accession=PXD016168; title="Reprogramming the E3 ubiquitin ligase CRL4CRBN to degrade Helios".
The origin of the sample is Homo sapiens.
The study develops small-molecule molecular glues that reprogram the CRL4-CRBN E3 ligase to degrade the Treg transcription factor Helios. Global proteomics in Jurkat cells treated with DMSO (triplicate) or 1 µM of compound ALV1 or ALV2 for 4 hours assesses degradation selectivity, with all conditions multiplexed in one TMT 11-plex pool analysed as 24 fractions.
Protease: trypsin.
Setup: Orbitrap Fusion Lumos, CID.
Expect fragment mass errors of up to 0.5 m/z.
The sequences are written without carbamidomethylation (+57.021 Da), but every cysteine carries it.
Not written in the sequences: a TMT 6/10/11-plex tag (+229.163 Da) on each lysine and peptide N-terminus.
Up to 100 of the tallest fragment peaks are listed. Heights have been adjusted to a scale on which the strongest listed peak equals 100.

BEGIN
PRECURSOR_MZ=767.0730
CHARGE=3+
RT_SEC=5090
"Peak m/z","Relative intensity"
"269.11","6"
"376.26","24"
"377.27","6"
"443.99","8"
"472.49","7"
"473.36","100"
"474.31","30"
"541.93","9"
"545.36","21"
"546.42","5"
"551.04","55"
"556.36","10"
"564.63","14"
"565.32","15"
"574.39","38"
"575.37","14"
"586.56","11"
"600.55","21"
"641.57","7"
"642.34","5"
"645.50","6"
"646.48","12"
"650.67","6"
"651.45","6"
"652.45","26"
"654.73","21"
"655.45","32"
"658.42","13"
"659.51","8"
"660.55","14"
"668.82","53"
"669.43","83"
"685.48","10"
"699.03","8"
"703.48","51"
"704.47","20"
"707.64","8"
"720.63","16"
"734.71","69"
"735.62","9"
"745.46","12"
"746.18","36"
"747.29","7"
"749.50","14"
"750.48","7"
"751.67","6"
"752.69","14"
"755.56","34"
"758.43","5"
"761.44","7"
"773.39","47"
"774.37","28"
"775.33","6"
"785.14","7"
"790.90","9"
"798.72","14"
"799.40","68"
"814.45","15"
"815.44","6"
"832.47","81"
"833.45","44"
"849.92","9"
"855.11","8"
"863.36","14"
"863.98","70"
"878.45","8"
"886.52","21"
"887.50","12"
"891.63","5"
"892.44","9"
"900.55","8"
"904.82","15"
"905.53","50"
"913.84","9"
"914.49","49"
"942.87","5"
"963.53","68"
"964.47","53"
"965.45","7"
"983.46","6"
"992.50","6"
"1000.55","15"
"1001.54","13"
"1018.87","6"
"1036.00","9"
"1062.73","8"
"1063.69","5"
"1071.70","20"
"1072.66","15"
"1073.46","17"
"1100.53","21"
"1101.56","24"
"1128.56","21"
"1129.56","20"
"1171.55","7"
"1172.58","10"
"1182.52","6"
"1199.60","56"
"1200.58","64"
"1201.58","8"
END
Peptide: SVELDLNQAHMEETPK
P(correct): 0.99
Chemical formula: C93[13C]8H165N23[15N]2O33S; Explained intensity: 54%; Source protein: Maternal embryonic leucine zipper kinase (MELK, Q14680); Order taken from the database: V2-E3
Peak identities:
- 473.36: y2
- 832.47: y5
- 734.71: b11(2+)
- 799.40: b12(2+)
- 963.53: y6
- 1199.60: b9
- 551.04: y7(2+)
- 964.47: y6 isotope
- 668.82: b10(2+)
- 703.48: y4
- 773.39: b5
- 833.45: y5 isotope
- 574.39: y3
- 474.31: y2 isotope
- 774.37: b5 isotope
- 376.26: y1
- 886.52: b6
- 1100.53: y7
- 1128.56: b8
- 600.55: b9(2+)
- 545.36: b3
- 704.47: y4 isotope
- 814.45: y5-H2O
- 1000.55: b7
- 863.36: b13(2+)
- 575.37: y3 isotope
- 658.42: b4
- 887.50: b6 isotope
- 745.46: a5
- 586.56: y8(2+)
- 878.45: y13(2+)
- 707.64: y10(2+)
- 1171.55: y8
- 377.27: y1 isotope
- 992.50: y15(2+)
- 546.42: b3 isotope